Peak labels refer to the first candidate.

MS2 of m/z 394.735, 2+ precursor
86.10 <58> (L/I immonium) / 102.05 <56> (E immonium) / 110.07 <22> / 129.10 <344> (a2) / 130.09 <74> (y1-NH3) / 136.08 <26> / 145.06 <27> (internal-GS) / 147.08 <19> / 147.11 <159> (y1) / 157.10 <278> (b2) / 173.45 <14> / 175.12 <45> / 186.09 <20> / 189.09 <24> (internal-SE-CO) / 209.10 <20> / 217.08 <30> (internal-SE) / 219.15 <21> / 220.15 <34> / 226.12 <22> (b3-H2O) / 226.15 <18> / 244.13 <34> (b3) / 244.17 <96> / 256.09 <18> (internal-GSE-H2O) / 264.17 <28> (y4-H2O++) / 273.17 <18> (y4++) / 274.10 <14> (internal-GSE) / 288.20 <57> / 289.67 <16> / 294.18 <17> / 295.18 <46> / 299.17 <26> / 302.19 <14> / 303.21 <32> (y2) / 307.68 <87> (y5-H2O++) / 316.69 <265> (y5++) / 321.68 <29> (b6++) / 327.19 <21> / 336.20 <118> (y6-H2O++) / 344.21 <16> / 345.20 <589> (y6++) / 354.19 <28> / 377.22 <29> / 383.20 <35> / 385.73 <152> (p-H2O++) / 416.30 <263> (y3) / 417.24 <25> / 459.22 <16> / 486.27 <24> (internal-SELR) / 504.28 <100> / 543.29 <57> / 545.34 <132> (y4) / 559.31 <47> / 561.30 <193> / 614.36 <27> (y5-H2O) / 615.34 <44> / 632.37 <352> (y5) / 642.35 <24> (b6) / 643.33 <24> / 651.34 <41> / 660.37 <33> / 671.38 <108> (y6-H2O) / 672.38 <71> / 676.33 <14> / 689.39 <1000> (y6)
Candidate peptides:
- VGSELRK, probability 0.99
Calculated mass: 787.4552 Da; Cleavages seen: 6 of 6; Residues the ladder does not order: none

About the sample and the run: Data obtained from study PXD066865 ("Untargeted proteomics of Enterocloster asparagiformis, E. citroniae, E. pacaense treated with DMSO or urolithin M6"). Cleavage enzyme: trypsin. The instrument used was Orbitrap Fusion.